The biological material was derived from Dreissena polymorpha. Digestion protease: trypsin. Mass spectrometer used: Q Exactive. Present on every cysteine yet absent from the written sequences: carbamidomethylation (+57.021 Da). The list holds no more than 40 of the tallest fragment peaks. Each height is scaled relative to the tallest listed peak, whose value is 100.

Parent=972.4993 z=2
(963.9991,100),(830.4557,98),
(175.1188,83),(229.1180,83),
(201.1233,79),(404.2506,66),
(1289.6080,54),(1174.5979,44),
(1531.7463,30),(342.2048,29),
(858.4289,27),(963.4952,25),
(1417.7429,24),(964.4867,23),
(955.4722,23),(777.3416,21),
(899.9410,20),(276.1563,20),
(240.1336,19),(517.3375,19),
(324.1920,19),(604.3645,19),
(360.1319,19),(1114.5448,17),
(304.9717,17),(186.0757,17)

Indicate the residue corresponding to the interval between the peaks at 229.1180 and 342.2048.
The gap equals 113.0868 and corresponds to leucine or isoleucine (L/I), which has a residue mass of 113.0841.

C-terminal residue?
K (lysine).

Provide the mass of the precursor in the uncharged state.
Evaluating 2 × (m/z − 1.00728) gives 1942.984 Da.

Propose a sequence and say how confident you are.
EVLANKDNETPESIKEK
Conf.: almost certain

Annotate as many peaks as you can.
a2 at 201.1233, b2 at 229.1180, y2 at 276.1563, b3-H2O at 324.1920, b3 at 342.2048, y3 at 404.2506, y4 at 517.3375, y5 at 604.3645, y7 at 830.4557, y15^2 at 858.4289, p-H2O^2 at 963.4952, p-NH3^2 at 963.9991, b10 at 1114.5448, y10 at 1174.5979, y11 at 1289.6080, y12 at 1417.7429, y13 at 1531.7463

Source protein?
Uncharacterized protein (DPMN_167084, A0A9D4EY43), residues 622 to 638.

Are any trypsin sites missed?
Yes; the enzyme missed 2, after K6 and K15.